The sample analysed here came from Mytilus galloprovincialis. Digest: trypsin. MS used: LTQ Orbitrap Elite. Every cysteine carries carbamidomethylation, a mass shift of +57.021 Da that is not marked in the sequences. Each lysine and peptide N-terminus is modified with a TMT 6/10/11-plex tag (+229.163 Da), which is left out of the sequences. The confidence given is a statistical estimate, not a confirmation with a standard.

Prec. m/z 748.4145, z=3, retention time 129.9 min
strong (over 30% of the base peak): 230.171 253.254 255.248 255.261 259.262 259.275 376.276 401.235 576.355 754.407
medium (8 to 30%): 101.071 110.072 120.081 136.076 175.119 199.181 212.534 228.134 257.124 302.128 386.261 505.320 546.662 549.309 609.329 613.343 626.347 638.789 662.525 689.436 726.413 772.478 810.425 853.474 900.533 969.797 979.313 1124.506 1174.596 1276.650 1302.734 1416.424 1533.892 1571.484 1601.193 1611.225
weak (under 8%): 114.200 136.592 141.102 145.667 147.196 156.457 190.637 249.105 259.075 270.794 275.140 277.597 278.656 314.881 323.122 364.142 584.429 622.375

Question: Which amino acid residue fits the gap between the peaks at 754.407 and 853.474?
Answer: Gap of 99.067 observed, consistent with residue mass 99.068 for valine (V).

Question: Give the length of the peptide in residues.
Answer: Number of residues: 16.

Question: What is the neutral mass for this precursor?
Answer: Taking the proton mass 1.00728 off the m/z and then multiplying by 3 gives 2242.222 Da.

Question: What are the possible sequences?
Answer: GNPQQVQQAVQM[Oxidation]IAEK 0.99

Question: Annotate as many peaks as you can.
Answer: 101.071 Imm-Q, 230.171 cleaved tag, 376.276 y1, 401.235 b2, 505.320 y2, 576.355 y3, 626.347 b4, 689.436 y4, 726.413 a5, 754.407 b5, 772.478 y5-CH4SO, 853.474 b6, 900.533 y6-CH4SO

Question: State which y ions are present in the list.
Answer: y1, y2, y3 and y4.